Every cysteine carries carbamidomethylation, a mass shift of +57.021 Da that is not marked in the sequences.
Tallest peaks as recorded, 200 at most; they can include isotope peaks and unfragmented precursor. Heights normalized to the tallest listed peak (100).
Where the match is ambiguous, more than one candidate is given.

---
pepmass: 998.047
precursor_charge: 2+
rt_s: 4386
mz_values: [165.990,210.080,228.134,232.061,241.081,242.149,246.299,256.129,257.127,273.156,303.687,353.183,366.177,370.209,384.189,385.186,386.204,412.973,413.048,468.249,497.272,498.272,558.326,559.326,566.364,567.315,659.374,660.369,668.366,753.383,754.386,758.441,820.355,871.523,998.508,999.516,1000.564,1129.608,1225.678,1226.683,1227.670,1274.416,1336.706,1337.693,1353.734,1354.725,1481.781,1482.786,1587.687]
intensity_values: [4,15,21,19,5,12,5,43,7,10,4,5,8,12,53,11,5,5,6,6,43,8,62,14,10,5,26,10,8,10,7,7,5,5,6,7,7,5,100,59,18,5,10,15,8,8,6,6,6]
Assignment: [+27.9949]-QVQLQQSGAELVKPGASVK
Confidence in the match: weak, 40%
Lower-ranked matches: something unlisted [weak, 60%]
Peak identities:
228.134  a2+
242.149  int(QL)
256.129  b2+
257.127  int(QQ)
366.177  b3-H2O+
370.209  int(QLQ)
384.189  b3+
497.272  b4+
498.272  b4+ M+1
558.326  y6+
559.326  y6+ M+1
753.383  b6+
754.386  b6+ M+1
1225.678  y13-NH3+
1226.683  y13-NH3+ M+1
1353.734  y14-NH3+
1354.725  y14-NH3+ M+1

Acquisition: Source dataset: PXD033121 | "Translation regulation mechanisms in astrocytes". Derived from Mus musculus. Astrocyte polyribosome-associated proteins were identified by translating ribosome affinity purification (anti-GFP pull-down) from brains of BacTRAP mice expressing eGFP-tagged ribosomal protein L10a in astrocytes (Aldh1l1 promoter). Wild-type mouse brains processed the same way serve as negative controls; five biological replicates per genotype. The enzyme used for digestion was trypsin. Acquisition details: instrument Q Exactive HF, fragmentation HCD.